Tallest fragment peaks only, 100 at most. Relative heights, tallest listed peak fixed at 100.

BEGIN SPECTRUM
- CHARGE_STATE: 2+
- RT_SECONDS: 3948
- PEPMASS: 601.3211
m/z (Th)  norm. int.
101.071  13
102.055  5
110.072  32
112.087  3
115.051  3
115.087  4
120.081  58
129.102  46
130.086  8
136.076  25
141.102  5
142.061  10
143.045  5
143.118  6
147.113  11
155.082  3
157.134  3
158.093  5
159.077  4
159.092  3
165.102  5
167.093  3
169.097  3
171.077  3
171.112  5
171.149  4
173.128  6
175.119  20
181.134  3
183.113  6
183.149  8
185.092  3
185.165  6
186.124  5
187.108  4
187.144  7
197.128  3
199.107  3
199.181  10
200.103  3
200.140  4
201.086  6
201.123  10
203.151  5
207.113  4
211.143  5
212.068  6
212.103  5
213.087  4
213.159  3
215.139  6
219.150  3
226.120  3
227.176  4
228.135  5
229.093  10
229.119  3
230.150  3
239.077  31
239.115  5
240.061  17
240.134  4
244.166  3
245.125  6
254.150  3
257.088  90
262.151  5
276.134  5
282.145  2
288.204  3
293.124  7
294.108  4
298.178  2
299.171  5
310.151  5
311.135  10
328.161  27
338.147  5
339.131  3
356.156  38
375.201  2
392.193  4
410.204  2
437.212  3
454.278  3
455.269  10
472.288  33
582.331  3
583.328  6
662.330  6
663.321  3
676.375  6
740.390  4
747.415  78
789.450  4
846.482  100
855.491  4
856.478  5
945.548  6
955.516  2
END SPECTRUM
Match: (fo)-NNVVFQPISR, probability 65%
Interpreted peaks:
101.071  Imm-Q
112.087  Imm-R-NH3
115.051  a1+
120.081  Imm-F
143.045  b1+
158.093  y1-NH3+
173.128  internal-IS-CO
175.119  y1+
183.113  internal-IS-H2O
183.149  internal-PI-CO
201.123  internal-IS
211.143  internal-PI
226.120  internal-QP
229.093  a2+
239.077  b2-H2O+
240.061  b2-NH3+
245.125  y2-NH3+
257.088  b2+
262.151  y2+
276.134  internal-FQ
298.178  internal-PIS
328.161  a3+
338.147  b3-H2O+
339.131  b3-NH3+
356.156  b3+
375.201  internal-VFQ
437.212  b4-H2O+
454.278  y4-H2O+
472.288  y4+
582.331  y5-H2O+
747.415  y6+
846.482  y7+
945.548  y8+

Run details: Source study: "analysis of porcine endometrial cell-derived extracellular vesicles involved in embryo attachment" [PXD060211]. Species: Sus scrofa domesticus. Sample details: strain: primary endometrial cells; material: extracellular vesicles from cell culture medium; medium: DMEM without fetal bovine serum. The peptides result from digestion with trypsin. Run on Q Exactive.